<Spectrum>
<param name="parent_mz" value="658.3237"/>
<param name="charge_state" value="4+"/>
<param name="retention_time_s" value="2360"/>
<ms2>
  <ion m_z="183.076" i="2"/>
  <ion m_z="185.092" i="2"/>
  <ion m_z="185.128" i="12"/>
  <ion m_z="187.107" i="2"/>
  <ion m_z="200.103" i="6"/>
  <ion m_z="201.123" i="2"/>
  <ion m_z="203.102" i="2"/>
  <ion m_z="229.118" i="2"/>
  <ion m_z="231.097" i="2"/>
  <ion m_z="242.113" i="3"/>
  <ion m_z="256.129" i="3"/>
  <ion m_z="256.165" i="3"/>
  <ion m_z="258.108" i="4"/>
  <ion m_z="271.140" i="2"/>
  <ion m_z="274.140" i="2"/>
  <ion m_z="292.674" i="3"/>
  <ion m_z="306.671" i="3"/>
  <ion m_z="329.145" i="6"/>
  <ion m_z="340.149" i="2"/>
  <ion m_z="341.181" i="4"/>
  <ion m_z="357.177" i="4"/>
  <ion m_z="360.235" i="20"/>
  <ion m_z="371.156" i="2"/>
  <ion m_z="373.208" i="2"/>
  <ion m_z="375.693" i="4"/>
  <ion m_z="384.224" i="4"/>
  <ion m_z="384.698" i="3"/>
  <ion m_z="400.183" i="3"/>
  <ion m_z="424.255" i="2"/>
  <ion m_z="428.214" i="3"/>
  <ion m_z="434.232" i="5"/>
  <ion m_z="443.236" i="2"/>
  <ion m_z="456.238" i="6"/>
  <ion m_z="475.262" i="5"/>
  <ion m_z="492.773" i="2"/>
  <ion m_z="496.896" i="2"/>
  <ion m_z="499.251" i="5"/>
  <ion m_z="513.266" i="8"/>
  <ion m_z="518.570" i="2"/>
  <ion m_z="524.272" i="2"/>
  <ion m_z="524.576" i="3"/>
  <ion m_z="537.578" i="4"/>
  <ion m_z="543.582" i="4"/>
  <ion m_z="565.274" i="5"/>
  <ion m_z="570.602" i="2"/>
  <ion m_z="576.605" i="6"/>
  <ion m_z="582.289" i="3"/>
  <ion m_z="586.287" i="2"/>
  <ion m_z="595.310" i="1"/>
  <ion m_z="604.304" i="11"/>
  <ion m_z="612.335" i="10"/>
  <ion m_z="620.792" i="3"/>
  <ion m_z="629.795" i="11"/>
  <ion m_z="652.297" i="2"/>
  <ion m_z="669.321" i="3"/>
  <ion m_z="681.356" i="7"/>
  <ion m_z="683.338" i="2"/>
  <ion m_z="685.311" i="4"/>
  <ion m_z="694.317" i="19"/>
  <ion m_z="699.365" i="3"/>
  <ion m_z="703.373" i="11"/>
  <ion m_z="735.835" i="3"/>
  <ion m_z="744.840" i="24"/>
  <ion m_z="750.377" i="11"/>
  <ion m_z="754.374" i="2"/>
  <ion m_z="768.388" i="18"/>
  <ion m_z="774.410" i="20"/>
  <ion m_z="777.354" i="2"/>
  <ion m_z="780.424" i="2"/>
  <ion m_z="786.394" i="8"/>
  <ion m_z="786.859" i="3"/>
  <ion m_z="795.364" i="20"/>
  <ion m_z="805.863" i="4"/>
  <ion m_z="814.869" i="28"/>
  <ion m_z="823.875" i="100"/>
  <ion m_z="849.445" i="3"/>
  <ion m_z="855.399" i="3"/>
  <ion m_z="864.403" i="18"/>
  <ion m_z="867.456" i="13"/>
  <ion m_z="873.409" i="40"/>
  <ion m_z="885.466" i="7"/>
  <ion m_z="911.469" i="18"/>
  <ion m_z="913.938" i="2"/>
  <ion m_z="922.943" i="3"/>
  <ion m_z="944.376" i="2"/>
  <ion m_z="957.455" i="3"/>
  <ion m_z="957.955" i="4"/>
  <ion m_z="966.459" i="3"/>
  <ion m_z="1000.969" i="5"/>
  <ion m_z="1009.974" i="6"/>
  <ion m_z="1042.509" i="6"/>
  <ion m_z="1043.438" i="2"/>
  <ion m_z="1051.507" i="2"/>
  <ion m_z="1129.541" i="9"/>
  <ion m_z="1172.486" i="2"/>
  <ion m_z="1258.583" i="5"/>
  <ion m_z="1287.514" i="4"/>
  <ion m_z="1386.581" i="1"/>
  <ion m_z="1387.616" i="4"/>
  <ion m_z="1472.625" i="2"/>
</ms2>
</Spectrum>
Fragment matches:
y(3): 360.235
y(4): 475.262
y(5): 604.304
y(6): 703.373
y(7): 774.410
y(8): 911.469
y(8)²⁺: 456.238
y(9): 1042.509
y(10): 1129.541
y(10)²⁺: 565.274
y(11): 1258.583
y(11)²⁺: 629.795
y(12): 1387.616
y(12)²⁺: 694.317
y(13)²⁺: 744.840
y(13)³⁺: 496.896
y(14)²⁺: 795.364
y(15)²⁺: 823.875
y(16)²⁺: 873.409
y(17)²⁺: 922.943
y(18)²⁺: 966.459
y(19)²⁺: 1009.974
b(2): 185.128
b(3): 256.165
b(4): 384.224
b(5): 513.266
b(6): 612.335
b(7): 699.365
b(8): 786.394
b(9): 885.466
y(11)-H2O²⁺: 620.792
y(12)-H2O²⁺: 685.311
y(13)-H2O²⁺: 735.835
y(15)-H2O²⁺: 814.869
y(16)-H2O²⁺: 864.403
y(17)-H2O²⁺: 913.938
y(18)-H2O²⁺: 957.455
y(19)-H2O²⁺: 1000.969
b(6)-NH3: 595.310
b(7)-H2O: 681.356
b(8)-H2O: 768.388
b(9)-H2O: 867.456
int. TT-H2O: 185.092
int. VS: 187.107
int. AQ: 200.103
int. EV-CO: 201.123
int. TT: 203.102
int. EV: 229.118
int. TE: 231.097
int. VSS-H2O: 256.129
int. QE: 258.108
int. AAQ: 271.140
int. VSS: 274.140
int. AQE: 329.145
int. QEV: 357.177
int. VSSV: 373.208
int. AAQE: 400.183
int. AQEV: 428.214
y(18)-H2O²⁺+i: 957.955
Peptide call: LAAQEVSSVVGTTEESMHAVEDGKR
Match confidence: almost certain, 99%
Mods: none; Elemental formula: C108H180N32O42S; Theoretical neutral mass: 2629.2654 Da; Mass error: +0.1 ppm; Source protein: Oxidoreductase-like domain-containing protein (CTHT_0044890, G0S982); Residues: 275-299

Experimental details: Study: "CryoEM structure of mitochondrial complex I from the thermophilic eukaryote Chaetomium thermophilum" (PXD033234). Derived from Thermochaetoides thermophila. Mitochondrial complex I was purified from the thermophilic fungus Chaetomium thermophilum for a cryo-EM structure study. A single proteomic run checks the protein composition of the purified complex. The sample: material: purified mitochondrial complex I. The proteins underwent trypsin digestion. The instrument was Orbitrap Fusion Lumos, and the fragmentation method was HCD.